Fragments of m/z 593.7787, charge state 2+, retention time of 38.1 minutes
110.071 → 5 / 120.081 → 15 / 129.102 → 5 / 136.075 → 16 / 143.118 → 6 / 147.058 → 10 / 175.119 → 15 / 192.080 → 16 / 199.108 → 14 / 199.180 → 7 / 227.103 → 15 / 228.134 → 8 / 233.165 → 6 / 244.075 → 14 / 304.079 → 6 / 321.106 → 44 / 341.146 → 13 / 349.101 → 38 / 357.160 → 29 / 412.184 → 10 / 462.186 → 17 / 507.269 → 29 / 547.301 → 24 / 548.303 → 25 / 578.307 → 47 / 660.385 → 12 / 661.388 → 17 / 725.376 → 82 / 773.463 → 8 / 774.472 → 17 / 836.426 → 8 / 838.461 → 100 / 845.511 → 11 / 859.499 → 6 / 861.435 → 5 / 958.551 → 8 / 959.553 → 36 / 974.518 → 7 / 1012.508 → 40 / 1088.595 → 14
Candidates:
- [Carbamidomethyl]-MC[Carbamidomethyl]LFAGFQR | medium
- M[Carbamidomethyl]C[Carbamidomethyl]LFAGFQR | very low
Protein match: Heterogeneous nuclear ribonucleoprotein U (HNRNPU, Q00839)
Ions assigned for the first candidate:
ion	m/z
y1	175.119
y4	507.269
y5	578.307
y6	725.376
y7	838.461
b2	349.101
b3	462.186
a2	321.106
imm F	120.081

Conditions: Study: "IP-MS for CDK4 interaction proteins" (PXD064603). In terms of species, the sample is from Homo sapiens. Sample details: strain: HEK-293T; material: cells; genotype: Flag empty vector; treatment: anti-Flag immunoprecipitation; time: 48 h after transfection; extract: Flag M2-agarose pull-down, SDS-PAGE. The peptides come from proteins digested with trypsin. Which instrument and fragmentation? Orbitrap Fusion Lumos and HCD.